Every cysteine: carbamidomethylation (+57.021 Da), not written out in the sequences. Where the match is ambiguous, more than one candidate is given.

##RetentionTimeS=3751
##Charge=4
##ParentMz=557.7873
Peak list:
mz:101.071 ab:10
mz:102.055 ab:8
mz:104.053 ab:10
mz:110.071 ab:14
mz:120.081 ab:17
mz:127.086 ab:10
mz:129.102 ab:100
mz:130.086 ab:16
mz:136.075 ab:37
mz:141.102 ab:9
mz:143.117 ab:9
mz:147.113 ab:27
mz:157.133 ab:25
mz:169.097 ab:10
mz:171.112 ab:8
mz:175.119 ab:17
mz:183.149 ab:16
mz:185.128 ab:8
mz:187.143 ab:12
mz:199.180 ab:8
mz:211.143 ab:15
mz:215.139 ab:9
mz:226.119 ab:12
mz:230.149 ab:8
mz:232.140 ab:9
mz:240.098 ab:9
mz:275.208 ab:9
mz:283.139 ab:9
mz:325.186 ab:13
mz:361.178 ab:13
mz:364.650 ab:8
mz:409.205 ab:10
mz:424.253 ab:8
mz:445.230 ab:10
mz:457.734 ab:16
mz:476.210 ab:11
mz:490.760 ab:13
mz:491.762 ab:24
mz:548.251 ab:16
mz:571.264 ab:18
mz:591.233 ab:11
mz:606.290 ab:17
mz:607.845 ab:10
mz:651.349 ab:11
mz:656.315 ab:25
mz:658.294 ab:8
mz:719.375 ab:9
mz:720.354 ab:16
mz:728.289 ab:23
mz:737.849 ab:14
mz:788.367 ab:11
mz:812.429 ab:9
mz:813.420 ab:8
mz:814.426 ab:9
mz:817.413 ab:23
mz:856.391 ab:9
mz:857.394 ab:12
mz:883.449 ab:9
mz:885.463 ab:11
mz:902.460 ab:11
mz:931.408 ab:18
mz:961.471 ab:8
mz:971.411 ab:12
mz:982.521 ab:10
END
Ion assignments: y1 +R = 175.119; y2 +G = 232.140; y3 +E = 361.178; y4 +D = 476.210; y5 +D = 591.233; y6 +H = 728.289; y6 2+ = 364.650; y7 +K = 856.391; y8 +D = 971.411; y10 2+ +GI = 571.264; y12 2+ +GL = 656.315; y13 2+ +Y = 737.849; y14 2+ +T = 788.367; b2 +TK = 230.149; PLN internal = 325.186; PLNV internal = 424.253; E immonium = 102.055; H immonium = 110.071; Y immonium = 136.075
Best hit: TKPLNVTYGLGIDKHDDEGR [99%]
Mods: none
Matched intensity: 30%
Cleavages seen: 13 of 19
Protein: DNA-(apurinic or apyrimidinic site) endonuclease (DPMN_041028, A0A9D4HVQ8)

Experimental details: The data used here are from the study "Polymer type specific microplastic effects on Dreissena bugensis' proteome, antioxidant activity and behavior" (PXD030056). The biological material was derived from Dreissena rostriformis bugensis. Proteolysis was carried out with trypsin. The mass spectrometer was Q Exactive HF-X.